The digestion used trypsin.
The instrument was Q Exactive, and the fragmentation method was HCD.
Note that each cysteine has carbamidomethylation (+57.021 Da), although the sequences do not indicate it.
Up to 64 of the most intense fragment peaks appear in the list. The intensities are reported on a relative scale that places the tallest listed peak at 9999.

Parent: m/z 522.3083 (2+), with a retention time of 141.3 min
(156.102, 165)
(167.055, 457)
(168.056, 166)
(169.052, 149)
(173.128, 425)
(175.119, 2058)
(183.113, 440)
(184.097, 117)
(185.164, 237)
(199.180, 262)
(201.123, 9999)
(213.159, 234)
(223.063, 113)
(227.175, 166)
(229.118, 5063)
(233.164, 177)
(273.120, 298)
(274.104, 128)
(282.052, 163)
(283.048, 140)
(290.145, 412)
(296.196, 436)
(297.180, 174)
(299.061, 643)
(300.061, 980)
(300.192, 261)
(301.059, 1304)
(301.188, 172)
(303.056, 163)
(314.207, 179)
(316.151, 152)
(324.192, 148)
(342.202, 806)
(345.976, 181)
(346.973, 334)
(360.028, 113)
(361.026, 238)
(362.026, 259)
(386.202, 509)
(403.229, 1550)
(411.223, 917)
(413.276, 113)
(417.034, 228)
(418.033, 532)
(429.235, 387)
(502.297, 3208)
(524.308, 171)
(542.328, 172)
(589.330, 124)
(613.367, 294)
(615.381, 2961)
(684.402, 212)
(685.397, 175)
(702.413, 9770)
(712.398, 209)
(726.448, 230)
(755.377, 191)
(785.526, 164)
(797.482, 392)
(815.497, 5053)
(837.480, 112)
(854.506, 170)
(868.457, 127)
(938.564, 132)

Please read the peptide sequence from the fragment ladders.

The precursor, m/z 522.3083 with charge state 2+, has neutral mass 1042.602 Da.

y series, read from the C-terminus, beginning at water plus a proton (19.018):
y1 175.119: +156.101 = R
y2 290.145: +115.026 = D
y3 403.229: +113.084 = L/I
y4 502.297: +99.068 = V
y5 615.381: +113.084 = L/I
y6 702.413: +87.032 = S
y7 815.497: +113.084 = L/I
From the last y ion up to MH+: 228.11 = tentatively D + L/I, or E + V, or M + P, order unknown

b series read N-terminus first; origin at a proton (1.007):
b2 229.118: +228.111 = tentatively D + L/I, or E + V, or M + P, order unknown
b3 342.202: +113.084 = L/I
b4 429.235: +87.033 = S

From these steps alone: {228.111}LSLVLDR. Mass does not tell L from I, so L stands for either.

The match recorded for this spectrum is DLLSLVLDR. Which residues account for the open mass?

- DL: calculated 228.111, observed 228.111
Its calculated mass is 1042.602 Da, and the precursor gives 1042.602.

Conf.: almost certain
Assignments: {"201.123": "a2+", "702.413": "y6+", "229.118": "b2+", "815.497": "y7+", "502.297": "y4+", "615.381": "y5+", "175.119": "y1+", "403.229": "y3+", "411.223": "b4-H2O+", "342.202": "b3+", "386.202": "y3-NH3+", "290.145": "y2+", "797.482": "y7-H2O+", "429.235": "b4+", "273.120": "y2-NH3+", "199.180": "int. LL-CO", "300.192": "int. SLV", "185.164": "int. LV-CO", "213.159": "int. LV", "684.402": "y6-H2O+", "314.207": "a3+", "524.308": "b5-H2O+", "227.175": "int. LL", "324.192": "b3-H2O+", "413.276": "int. LSLV"}
Further peaks fit a co-eluting peptide: DLSGELVQIALQGPK/3 at m/z 523.29, with y3+ 301.188, b3+ 316.151, y5+ 542.328, y6+ 613.367, y7+ 726.448, y8+ 854.506